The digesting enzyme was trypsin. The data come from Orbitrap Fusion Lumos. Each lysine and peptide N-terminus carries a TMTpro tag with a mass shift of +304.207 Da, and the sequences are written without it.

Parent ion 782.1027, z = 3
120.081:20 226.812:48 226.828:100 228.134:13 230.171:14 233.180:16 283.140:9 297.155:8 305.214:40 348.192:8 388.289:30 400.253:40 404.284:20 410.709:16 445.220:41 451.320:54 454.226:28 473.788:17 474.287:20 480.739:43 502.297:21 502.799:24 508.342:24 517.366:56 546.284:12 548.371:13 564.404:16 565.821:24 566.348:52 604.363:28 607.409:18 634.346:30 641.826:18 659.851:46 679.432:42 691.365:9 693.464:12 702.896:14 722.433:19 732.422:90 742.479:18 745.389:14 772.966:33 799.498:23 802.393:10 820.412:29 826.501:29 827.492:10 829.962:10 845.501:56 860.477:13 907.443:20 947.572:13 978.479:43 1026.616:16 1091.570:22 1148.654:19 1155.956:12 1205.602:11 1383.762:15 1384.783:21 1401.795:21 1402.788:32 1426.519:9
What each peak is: imm. F at 120.081, whole tag at 305.214, int(SLF) at 348.192, y2+ at 566.348, b3+ at 634.346, y3+ at 679.432, b4+ at 691.365, int(FLK) at 693.464, b5-H2O+ at 802.393, b5+ at 820.412, y4+ at 826.501, b6+ at 907.443, b7+ at 978.479, y6+ at 1026.616, b8+ at 1091.570, b9+ at 1205.602
Top candidate: NSQGESALNLSLFLKD (confidence 0.99)
Mods: only the fixed ones | Calculated monoisotopic mass: 2343.2931 Da | Precursor error: -2.9 ppm | Intensity explained: 24% | Backbone bonds with an ion: 11 of 15 | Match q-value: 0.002 | Residues the ladder does not order: N1-Q3, S11-L12, K15-D16